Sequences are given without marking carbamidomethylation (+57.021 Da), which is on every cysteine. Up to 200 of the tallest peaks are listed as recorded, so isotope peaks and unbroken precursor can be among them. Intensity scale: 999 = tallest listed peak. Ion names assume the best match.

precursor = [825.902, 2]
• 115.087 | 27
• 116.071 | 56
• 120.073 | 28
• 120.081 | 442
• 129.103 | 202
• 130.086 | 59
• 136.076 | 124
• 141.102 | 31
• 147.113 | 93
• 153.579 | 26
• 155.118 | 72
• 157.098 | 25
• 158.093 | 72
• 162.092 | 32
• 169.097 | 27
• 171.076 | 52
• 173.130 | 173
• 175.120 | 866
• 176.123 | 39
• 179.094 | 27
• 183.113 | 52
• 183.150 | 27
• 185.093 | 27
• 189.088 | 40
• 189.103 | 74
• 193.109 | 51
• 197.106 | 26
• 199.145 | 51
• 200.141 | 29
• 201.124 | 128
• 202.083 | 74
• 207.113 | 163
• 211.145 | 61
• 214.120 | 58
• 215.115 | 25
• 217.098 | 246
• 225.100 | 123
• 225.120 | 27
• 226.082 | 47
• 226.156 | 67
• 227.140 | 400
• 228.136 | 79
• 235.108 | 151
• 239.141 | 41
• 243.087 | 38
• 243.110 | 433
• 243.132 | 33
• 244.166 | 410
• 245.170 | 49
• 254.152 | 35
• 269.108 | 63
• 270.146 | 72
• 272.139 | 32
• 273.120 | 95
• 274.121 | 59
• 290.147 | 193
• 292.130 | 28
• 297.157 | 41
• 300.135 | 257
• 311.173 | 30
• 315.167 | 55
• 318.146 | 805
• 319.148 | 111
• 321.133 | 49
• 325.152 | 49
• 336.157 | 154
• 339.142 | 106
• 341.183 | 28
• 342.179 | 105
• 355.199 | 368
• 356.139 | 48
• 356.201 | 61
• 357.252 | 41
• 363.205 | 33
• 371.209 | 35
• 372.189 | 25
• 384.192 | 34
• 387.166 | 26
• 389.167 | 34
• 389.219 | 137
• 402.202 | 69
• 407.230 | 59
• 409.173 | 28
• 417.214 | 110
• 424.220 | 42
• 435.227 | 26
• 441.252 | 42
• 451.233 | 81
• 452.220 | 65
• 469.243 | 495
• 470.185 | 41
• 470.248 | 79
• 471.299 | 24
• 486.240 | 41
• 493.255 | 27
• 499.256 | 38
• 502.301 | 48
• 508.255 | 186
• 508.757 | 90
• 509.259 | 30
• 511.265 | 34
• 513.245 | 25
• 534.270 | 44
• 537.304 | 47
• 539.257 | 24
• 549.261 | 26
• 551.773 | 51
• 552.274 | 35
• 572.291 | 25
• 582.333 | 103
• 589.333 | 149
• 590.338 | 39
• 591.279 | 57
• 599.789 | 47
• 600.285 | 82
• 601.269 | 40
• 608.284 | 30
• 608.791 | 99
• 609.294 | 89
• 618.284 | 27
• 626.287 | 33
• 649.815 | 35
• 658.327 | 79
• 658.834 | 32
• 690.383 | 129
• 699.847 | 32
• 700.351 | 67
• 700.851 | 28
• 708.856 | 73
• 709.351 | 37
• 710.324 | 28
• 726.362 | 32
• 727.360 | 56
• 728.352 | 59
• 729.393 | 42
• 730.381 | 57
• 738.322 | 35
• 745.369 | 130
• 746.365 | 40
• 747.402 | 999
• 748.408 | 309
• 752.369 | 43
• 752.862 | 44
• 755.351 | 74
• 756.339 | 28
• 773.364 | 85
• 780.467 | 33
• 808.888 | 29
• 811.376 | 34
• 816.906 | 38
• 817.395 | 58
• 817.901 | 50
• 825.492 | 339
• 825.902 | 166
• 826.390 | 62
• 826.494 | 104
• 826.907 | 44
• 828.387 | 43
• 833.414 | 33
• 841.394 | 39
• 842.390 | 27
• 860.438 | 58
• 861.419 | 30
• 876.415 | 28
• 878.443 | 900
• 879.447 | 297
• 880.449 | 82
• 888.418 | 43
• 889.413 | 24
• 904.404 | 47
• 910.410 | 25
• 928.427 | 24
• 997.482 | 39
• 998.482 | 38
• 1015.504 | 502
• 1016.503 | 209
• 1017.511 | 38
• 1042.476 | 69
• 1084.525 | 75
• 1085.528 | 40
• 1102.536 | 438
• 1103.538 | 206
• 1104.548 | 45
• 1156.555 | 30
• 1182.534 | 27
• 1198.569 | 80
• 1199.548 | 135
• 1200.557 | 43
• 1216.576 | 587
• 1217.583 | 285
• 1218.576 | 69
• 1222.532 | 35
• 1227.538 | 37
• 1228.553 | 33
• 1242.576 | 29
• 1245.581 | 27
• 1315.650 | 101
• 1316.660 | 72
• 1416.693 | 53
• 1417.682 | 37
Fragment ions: 175.120 (y1), 290.147 (y2), 389.219 (y3), 502.301 (y4), 589.333 (y5), 690.383 (y6), 747.402 (y7), 878.443 (y8), 1015.504 (y9), 508.255 (y9(2+)), 1102.536 (y10), 551.773 (y10(2+)), 1216.576 (y11), 608.791 (y11(2+)), 1315.650 (y12), 658.327 (y12(2+)), 1416.693 (y13), 708.856 (y13(2+)), 752.369 (y14(2+)), 235.108 (b2), 336.157 (b3), 435.227 (b4), 773.364 (b7), 904.404 (b8), 158.093 (y1-NH3), 272.139 (y2-H2O), 273.120 (y2-NH3), 371.209 (y3-H2O), 372.189 (y3-NH3), 729.393 (y7-H2O), 730.381 (y7-NH3), 860.438 (y8-H2O), 861.419 (y8-NH3), 499.256 (y9-H2O(2+)), 1084.525 (y10-H2O), 1198.569 (y11-H2O), 1199.548 (y11-NH3), 599.789 (y11-H2O(2+)), 600.285 (y11-NH3(2+)), 649.815 (y12-NH3(2+)), 699.847 (y13-H2O(2+)), 217.098 (b2-H2O), 318.146 (b3-H2O), 417.214 (b4-H2O), 755.351 (b7-H2O), 756.339 (b7-NH3), 207.113 (a2), 407.230 (a4), 745.369 (a7), 816.906 (precursor-H2O(2+)), 817.395 (precursor-NH3(2+)), 825.902 (precursor(2+)), 171.076 (int(ST-H2O)), 173.130 (int(TV-CO)), 183.113 (int(TV-H2O)), 189.088 (int(ST)), 197.106 (int(SH-CO)), 201.124 (int(TV)), 202.083 (int(NS)), 214.120 (int(VN)), 225.100 (int(SH)), 269.108 (int(HM)), 297.157 (int(TVN-H2O)), 315.167 (int(TVN)), 321.133 (int(NSH-H2O)), 339.142 (int(NSH)), 356.139 (int(SHM)), 402.202 (int(STVN)), 470.185 (int(NSHM)), 120.081 (Imm-F), 176.123 (y1 M+1), 319.148 (b3-H2O M+1), 508.757 (y9(2+) M+1), 509.259 (y9(2+) M+2), 552.274 (y10(2+) M+1), 590.338 (y5 M+1), 609.294 (y11(2+) M+1), 658.834 (y12(2+) M+1), 748.408 (y7 M+1), 817.901 (precursor-NH3(2+) M+1), 879.447 (y8 M+1), 880.449 (y8 M+2), 1016.503 (y9 M+1), 1017.511 (y9 M+2), 1085.528 (y10-H2O M+1), 1103.538 (y10 M+1), 1104.548 (y10 M+2), 1200.557 (y11-NH3 M+1), 1217.583 (y11 M+1), 1218.576 (y11 M+2), 1316.660 (y12 M+1)
Ranking:
1. FSTVNSHMGTSLVDR 0.99
PTMs: none | Calculated monoisotopic mass: 1649.7832 Da | Matched intensity: 64% | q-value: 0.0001 | Precursor neutral mass: 1649.789 Da

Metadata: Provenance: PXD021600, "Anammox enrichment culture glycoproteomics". The study's record names Candidatus Kuenenia stuttgartensis and Candidatus Brocadia sapporoensis. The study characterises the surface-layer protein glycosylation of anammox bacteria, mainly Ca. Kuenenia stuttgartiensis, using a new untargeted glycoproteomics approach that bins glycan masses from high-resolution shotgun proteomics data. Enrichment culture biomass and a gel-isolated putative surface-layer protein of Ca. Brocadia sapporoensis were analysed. Sample conditions: material: enrichment culture biomass. The protein sample was treated with trypsin for digestion. Setup: Q Exactive, HCD.